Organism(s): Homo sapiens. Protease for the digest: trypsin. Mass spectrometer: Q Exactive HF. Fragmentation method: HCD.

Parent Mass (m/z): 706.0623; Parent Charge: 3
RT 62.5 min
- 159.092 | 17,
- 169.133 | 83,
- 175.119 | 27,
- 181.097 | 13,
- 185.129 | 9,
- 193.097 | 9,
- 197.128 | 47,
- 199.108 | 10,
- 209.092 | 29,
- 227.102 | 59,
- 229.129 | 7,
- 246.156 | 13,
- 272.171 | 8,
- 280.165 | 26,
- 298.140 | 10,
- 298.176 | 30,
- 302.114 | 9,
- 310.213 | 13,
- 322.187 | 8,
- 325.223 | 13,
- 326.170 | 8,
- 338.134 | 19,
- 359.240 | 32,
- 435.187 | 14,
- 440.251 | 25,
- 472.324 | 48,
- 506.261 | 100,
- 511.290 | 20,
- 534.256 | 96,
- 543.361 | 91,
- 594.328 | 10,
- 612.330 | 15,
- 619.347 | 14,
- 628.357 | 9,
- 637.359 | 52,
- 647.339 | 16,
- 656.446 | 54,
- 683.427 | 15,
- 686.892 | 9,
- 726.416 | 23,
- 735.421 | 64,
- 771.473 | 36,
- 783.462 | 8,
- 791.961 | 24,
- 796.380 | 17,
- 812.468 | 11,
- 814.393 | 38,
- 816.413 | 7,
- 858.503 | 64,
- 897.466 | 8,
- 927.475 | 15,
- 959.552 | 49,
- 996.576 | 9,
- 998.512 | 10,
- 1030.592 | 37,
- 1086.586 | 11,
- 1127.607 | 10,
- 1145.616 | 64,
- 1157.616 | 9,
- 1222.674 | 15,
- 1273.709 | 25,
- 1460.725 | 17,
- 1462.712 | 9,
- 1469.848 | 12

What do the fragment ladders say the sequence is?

The neutral mass is 2115.165 Da for the 3+ precursor at m/z 706.0623.

Reading from the C-terminal end, the y series starts at water plus a proton (19.018):
y1 175.119: +156.101 = R
y2 246.156: +71.037 = A
y3 359.240: +113.084 = L/I
y4 472.324: +113.084 = L/I
y5 543.361: +71.037 = A
y6 656.446: +113.085 = L/I
y7 771.473: +115.027 = D
y8 858.503: +87.030 = S
y9 959.552: +101.049 = T
y10 1030.592: +71.040 = A
y11 1145.616: +115.024 = D
y12 1273.709: +128.093 = K
Subtracting the last y ion from MH+: 842.46 = an open gap

The b ladder begins at 1.007 (a proton) and is read from the N-terminus:
b2 209.092: +208.085 = possibly A + H
b3 338.134: +129.042 = E
b4 435.187: +97.053 = P
b5 534.256: +99.069 = V
b6 647.339: +113.083 = L/I
b 1086.586: +439.247 = an open gap
b 1157.616: +71.030 = A
b 1460.725: +303.109 = an open gap

Across the two ladders, b 647.339 to the complement of y 1273.709: 196.13 = possibly P + V

These singly charged ions give only part of the sequence: {208.085}EPVL{196.13}KDATSDLALLAR. L is written for L/I.

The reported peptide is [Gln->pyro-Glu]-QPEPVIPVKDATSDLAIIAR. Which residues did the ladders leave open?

208.085: [Gln->pyro-Glu]-QP, 208.085 by calculation
196.13: PV, 196.121 by calculation
Its calculated mass is 2115.158 Da, and the precursor gives 2115.165.

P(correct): 0.99
Peak annotations:
y_1 +R 175.12
y_2 +A 246.16
y_3 +I 359.24
y_4 +I 472.32
y_5 +A 543.36
y_6 +L 656.45
y_7 +D 771.47
y_8 +S 858.50
y_9 +T 959.55
y_10 +A 1030.59
y_11 +D 1145.62
y_12 +K 1273.71
y_12++ 637.36
y_13++ +V 686.89
y_14++ +P 735.42
y_15++ +I 791.96
b_2 +[Gln->pyro-Glu]-QP 209.09
b_3 +E 338.13
b_4 +P 435.19
b_5 +V 534.26
b_6 +I 647.34
b_10 1086.59
b_11 +A 1157.62
b_14 +TSD 1460.73
y_2-NH3 229.13
y_11-H2O 1127.61
y_12-H2O++ 628.36
y_14-H2O++ 726.42
a_2 181.10
a_5 506.26
a_6 619.35
internal PV-CO 169.13
internal LA 185.13
internal PV 197.13
internal PE-CO 199.11
internal PE 227.10
internal PVI 310.21
internal PVK 325.22
internal EPV 326.17
internal PVKD 440.25
internal PVKDA 511.29